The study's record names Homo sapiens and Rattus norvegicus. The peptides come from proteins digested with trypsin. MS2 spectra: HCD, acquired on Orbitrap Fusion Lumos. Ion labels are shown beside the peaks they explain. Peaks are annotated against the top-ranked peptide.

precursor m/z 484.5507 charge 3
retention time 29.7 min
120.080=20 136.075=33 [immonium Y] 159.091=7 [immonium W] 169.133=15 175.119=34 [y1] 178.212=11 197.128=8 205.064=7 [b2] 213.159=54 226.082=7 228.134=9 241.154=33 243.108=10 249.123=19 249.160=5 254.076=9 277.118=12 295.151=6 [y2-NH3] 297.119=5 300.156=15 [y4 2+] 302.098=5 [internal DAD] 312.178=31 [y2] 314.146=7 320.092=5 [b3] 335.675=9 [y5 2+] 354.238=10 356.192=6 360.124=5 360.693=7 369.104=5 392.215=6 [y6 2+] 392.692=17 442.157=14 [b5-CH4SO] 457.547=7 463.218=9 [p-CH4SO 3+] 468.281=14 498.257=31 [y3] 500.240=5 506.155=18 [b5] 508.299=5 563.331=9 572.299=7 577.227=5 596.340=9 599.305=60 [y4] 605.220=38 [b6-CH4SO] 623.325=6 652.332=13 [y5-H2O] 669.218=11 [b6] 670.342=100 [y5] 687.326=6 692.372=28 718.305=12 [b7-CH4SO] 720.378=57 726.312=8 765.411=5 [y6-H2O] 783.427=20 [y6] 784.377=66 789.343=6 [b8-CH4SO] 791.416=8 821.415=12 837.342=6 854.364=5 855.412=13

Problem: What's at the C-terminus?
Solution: Arginine, R.

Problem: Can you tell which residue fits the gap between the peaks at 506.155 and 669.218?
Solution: Difference 163.063, in line with tyrosine (Y) (residue mass 163.063).

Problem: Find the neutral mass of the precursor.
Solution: 1450.630 Da; that is (m/z − 1.00728) times 3.

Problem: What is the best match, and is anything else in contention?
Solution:
1) M[+15.9949]GDADYLATWHR, probability 0.99

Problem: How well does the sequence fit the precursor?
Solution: The mass error is +0.2 ppm, as the calculated m/z is 484.5506.